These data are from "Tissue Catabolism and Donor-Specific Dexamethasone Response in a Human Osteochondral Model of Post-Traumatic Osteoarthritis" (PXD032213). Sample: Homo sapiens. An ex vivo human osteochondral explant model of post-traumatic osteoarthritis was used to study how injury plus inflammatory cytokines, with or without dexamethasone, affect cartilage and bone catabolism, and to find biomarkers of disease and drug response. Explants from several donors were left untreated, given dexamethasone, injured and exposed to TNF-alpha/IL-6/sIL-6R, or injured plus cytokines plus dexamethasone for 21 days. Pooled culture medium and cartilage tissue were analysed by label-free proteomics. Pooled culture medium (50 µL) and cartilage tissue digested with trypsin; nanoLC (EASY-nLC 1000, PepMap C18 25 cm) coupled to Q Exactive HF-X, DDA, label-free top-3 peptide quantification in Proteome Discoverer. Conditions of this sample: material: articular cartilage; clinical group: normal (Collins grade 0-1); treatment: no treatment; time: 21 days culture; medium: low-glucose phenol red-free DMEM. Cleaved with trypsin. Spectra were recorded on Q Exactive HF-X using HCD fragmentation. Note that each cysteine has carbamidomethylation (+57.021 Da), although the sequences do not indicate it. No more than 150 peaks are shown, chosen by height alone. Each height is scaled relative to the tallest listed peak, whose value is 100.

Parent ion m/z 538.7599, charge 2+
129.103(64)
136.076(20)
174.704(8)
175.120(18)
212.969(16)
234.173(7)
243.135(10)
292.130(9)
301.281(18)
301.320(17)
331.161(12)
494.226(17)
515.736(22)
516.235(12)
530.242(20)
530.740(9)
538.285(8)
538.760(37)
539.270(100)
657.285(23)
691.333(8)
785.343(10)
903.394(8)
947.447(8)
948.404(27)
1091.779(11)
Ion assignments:
331.161: y3
494.226: y4
657.285: y5
785.343: y6
948.404: y7
129.103: y1-H2O
530.242: parent-NH3^2
136.076: Y immonium
530.740: parent-NH3^2 iso1
Putative peptide: KYQYYSN[Ammonia-loss]K
Est. probability: 70%
Alternative assignments: anything else (prob. 30%)
Observed mass: 1075.505 Da